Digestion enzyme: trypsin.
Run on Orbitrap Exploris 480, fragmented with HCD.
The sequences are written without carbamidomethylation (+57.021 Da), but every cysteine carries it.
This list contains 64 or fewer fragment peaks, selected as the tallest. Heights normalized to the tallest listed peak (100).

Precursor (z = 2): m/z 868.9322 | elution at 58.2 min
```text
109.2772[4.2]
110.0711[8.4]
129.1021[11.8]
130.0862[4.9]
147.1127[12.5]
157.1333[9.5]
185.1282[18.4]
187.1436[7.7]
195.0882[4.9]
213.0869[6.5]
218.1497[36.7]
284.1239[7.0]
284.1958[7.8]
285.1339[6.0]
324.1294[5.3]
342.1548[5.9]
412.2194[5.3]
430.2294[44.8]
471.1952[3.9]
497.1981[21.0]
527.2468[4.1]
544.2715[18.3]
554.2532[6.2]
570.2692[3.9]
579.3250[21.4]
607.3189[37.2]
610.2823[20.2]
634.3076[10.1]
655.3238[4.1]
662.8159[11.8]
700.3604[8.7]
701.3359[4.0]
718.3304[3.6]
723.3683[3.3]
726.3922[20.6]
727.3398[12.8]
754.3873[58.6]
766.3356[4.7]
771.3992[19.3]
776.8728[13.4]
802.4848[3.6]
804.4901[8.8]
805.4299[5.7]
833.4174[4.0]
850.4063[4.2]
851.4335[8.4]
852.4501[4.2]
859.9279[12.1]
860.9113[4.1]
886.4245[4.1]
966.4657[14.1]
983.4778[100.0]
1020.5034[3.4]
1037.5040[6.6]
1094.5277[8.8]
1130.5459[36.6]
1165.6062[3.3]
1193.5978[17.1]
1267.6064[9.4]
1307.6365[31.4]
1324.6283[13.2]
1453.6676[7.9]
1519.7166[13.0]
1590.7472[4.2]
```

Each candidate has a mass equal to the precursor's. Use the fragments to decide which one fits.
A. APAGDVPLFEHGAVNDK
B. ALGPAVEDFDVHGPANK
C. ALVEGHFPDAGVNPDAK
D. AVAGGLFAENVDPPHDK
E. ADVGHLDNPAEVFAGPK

Chosen: C (ALVEGHFPDAGVNPDAK). Matched fragment ions of the b and y series: 3 for A, 5 for B, 29 for C, 3 for D and 3 for E.

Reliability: 0.99
Fragment matches: {"y1": 147.11, "y2": 218.15, "y4": 430.23, "y5": 544.27, "y7": 700.36, "y8": 771.40, "y9": 886.42, "y10": 983.48, "y11": 1130.55, "y12": 1267.61, "y12(2+)": 634.31, "y13": 1324.63, "y13(2+)": 662.82, "y14": 1453.67, "y14(2+)": 727.34, "y15(2+)": 776.87, "y16(2+)": 833.42, "b2": 185.13, "b3": 284.20, "b6": 607.32, "b7": 754.39, "b8": 851.43, "b9": 966.47, "b10": 1037.50, "b11": 1094.53, "b12": 1193.60, "b13": 1307.64, "b15": 1519.72, "b16": 1590.75, "y1-H2O": 129.10, "y1-NH3": 130.09, "y4-H2O": 412.22, "y5-NH3": 527.25, "y14-H2O(2+)": 718.33, "a2": 157.13, "a6": 579.33, "a7": 726.39, "a12": 1165.61, "prec-H2O(2+)": 859.93, "int. GH": 195.09, "int. PD": 213.09, "int. PDA": 284.12, "int. HF": 285.13, "int. EGH": 324.13, "int. GHF": 342.15, "int. EGHF": 471.20, "int. PDAGVN": 554.25, "imm H": 110.07}